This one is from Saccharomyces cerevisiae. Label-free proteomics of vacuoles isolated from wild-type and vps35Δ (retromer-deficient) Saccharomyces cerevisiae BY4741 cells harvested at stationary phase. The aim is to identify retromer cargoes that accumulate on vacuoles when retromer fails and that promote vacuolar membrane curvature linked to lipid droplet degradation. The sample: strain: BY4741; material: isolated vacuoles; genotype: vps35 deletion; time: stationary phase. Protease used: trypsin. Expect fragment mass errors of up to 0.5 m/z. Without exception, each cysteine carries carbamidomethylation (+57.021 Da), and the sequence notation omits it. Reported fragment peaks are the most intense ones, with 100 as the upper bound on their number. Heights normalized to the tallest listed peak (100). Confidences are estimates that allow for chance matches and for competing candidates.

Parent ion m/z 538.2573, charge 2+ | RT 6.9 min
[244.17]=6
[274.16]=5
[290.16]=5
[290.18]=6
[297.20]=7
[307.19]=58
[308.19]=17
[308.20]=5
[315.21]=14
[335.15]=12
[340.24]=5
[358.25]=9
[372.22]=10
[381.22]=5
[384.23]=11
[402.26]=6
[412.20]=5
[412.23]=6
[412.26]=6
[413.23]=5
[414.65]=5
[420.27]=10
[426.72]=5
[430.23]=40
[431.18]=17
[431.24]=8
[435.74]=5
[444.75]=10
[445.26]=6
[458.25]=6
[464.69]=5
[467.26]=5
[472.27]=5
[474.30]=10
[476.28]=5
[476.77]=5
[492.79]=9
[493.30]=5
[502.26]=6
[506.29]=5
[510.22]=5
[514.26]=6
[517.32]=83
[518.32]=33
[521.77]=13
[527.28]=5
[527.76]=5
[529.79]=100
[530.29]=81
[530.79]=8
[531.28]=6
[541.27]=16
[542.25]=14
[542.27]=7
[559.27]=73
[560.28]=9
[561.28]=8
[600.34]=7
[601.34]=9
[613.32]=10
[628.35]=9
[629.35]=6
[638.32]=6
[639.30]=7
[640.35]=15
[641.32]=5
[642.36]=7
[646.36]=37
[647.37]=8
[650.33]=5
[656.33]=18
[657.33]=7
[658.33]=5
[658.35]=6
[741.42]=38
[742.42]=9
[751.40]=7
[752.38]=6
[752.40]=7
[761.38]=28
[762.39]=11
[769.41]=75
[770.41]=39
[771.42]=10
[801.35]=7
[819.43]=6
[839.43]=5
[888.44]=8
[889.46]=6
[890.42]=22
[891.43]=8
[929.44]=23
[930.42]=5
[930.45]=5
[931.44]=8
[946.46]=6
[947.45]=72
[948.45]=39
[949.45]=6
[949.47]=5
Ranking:
  KGEDEPLCK, 99%
Mods: only the fixed ones; Error: -1.4 ppm; Explained intensity: 53%; Bond coverage: 8 of 8; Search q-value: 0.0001; Precursor neutral mass: 1074.500 Da
Peak annotations: 517.32 = y4; 769.41 = b7; 559.27 = b5; 947.45 = y8; 307.19 = y2; 430.23 = b4; 770.41 = b7 iso1; 948.45 = y8 iso1; 646.36 = y5; 518.32 = y4 iso1; 761.38 = y6; 929.44 = b8; 890.42 = y7; 656.33 = b6; 541.27 = b5-18; 315.21 = b3; 762.39 = y6 iso1; 420.27 = y3; 474.30 = y8^2+; 628.35 = y5-18 or a6; 560.28 = b5 iso1; 891.43 = y7 iso1; 647.37 = y5 iso1; 639.30 = b6-17; 752.40 = b7-17; 297.20 = b3-18; 657.33 = b6 iso1; 751.40 = b7-18; 412.23 = b4-18; 638.32 = b6-18; 290.18 = y2-17